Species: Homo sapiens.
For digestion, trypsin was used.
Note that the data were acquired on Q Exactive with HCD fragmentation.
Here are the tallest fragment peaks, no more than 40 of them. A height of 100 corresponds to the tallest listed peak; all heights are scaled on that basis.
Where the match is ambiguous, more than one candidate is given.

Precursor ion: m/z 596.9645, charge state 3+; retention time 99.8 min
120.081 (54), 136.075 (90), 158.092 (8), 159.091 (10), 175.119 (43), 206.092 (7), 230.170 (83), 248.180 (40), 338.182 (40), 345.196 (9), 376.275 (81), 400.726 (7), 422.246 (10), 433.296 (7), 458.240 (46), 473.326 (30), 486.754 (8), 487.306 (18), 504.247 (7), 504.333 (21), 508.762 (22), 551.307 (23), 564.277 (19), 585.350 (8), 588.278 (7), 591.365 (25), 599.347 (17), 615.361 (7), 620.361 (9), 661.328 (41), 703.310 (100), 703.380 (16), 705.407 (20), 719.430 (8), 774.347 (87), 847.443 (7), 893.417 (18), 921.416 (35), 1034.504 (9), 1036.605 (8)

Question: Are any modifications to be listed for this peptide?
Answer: Yes (a TMT 6/10/11-plex tag on the N-terminus and a TMT 6/10/11-plex tag on K11).

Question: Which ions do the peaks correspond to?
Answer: 376.275 = y1, 504.333 = y2, 591.365 = y3, 705.407 = y4, 345.196 = b1, 588.278 = b3, 703.310 = b4, 774.347 = b5, 921.416 = b6, 487.306 = y2-NH3, 893.417 = a6, 120.081 = Imm-F, 136.075 = Imm-Y, 230.170 = cleaved tag

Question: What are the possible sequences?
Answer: (+229.16)-DNEDAFYNSQK(+229.16), 99%

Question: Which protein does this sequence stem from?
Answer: TBC1 domain family member 4 (TBC1D4, O60343), residues 191 to 201.